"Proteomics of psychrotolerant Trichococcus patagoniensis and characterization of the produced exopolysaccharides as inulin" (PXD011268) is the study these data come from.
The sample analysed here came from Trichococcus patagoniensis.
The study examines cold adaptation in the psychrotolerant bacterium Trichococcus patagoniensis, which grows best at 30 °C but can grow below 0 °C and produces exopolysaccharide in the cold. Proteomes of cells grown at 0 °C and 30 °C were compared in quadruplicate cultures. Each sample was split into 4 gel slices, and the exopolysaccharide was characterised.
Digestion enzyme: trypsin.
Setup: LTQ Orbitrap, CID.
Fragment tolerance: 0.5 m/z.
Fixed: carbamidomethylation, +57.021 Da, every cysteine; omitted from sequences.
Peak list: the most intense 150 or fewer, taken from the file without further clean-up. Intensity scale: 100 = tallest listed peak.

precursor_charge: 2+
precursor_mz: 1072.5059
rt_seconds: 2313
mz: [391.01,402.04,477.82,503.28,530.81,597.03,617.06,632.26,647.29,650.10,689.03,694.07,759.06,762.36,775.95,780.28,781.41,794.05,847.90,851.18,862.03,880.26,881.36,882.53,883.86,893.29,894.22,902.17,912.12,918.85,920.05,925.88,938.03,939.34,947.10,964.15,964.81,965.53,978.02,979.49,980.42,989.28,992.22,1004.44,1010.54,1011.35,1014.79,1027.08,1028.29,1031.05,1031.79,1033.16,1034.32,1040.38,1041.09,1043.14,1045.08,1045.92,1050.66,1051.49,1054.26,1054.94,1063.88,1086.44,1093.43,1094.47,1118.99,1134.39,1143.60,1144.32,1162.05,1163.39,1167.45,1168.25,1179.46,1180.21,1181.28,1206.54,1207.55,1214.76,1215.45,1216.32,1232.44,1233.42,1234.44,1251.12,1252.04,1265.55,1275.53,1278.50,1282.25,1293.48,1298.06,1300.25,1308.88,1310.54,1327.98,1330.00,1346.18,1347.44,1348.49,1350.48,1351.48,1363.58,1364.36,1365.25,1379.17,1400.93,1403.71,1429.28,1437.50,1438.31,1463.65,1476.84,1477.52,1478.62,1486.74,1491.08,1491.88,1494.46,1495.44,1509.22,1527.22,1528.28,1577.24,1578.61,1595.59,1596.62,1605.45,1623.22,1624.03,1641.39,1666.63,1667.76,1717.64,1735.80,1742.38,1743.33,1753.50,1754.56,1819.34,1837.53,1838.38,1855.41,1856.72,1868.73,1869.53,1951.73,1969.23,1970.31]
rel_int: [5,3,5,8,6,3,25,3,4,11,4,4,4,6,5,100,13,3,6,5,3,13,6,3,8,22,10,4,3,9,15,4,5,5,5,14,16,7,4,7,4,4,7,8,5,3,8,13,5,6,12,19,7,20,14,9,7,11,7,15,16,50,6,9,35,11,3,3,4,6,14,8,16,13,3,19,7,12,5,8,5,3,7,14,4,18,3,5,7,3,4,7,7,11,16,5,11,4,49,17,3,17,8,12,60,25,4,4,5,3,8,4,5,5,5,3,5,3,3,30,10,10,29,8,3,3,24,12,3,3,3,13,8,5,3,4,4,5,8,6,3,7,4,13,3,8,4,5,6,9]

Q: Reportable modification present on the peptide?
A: Yes (oxidation on M1).

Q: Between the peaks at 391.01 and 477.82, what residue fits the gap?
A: The gap comes to 86.81. The residue that fits is serine (S), residue mass 87.03.

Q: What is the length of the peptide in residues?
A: Its length is 20 residues.

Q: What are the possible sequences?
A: M(+15.99)QDSATGSGSIEAIYNTINR (confidence 99%)

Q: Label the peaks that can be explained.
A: y6+ 780.28 | b14+ 1364.36 | b14-H2O+ 1346.18 | y9+ 1093.43 | y14+ 1494.46 | b15+ 1527.22 | b14+ iso1 1365.25 | y5+ 617.06 | y15+ 1595.59 | y7+ 893.29 | b12+ 1180.21 | b11-H2O+ 1033.16 | b13+ 1251.12 | b14-NH3+ 1347.44 | y12+ 1350.48 | b10-H2O+ 920.05 | b13-H2O+ 1233.42 | y8+ 964.15 | b16+ 1641.39 | y6+ iso1 781.41 | b18+ 1855.41 | y15+ iso1 1596.62 | y10+ 1206.54 | b6+ 650.10 | y9+ iso1 1094.47 | y7+ iso1 894.22 | y14+ iso1 1495.44 | b12-NH3+ 1163.39 | y13+ 1437.50 | y12+ iso1 1351.48 | y16+ 1666.63 | b15+ iso1 1528.28 | y18+ 1868.73 | y4+ 503.28 | y11+ 1293.48 | b18-H2O+ 1837.53 | y11-H2O+ 1275.53 | b12+ iso1 1181.28 | b9+ 851.18 | y10+ iso1 1207.55 | b4+ 477.82 | b3+ 391.01 | b10+ 938.03 | b19-H2O+ 1951.73 | y14-NH3+ 1477.52 | b8-H2O+ 775.95 | y16+ iso1 1667.76 | b18-H2O+ iso1 1838.38 | b13-H2O+ iso1 1234.44 | b7-H2O+ 689.03 | y13+ iso1 1438.31 | y3+ 402.04 | b14-NH3+ iso1 1348.49 | b8+ 794.05 | y15-NH3+ 1578.61 | y14-NH3+ iso1 1478.62 | b13+ iso1 1252.04

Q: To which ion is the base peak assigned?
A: The peak at m/z 780.28 is assigned to y6+, which represents the last 6 residues (YNTINR), charge 1+.

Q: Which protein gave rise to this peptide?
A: 2-isopropylmalate synthase (leuA, A0A2T5IAV5), residues 424 to 443.